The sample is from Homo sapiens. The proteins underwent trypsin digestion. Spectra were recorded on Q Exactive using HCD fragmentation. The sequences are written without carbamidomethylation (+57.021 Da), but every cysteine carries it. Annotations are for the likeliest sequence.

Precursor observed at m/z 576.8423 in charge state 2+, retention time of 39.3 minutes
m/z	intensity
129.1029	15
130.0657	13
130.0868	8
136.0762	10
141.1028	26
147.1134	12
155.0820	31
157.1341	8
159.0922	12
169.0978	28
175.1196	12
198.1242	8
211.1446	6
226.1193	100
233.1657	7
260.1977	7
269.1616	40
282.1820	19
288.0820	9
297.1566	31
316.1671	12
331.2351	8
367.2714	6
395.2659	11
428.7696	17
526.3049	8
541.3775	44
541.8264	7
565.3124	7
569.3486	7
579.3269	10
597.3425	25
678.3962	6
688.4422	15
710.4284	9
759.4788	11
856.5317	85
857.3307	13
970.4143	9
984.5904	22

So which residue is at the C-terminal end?
K (lysine).

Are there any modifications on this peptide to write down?
Negative.

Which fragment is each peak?
mz,ion
147.11,y1
260.20,y2
331.24,y3
541.38,y5
688.44,y6
759.48,y7
856.53,y8
428.77,y8^2
984.59,y10
169.10,b2
226.12,b3
297.16,b4
129.10,y1-H2O
130.09,y1-NH3
141.10,a2
198.12,a3
269.16,a4
155.08,int PG
211.14,int PL
282.18,int PLA
316.17,int PAF
395.27,int PLAI
526.30,int PAFPL
597.34,int PAFPLA

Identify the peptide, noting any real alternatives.
APGAPAFPLAIK (confident)

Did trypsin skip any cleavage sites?
Zero.

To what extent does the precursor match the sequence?
From the calculated m/z, 576.8424, an error of -0.2 ppm follows.

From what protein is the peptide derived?
Serine/threonine-protein kinase PINK1, mitochondrial (PINK1, Q9BXM7), residues 208 to 219.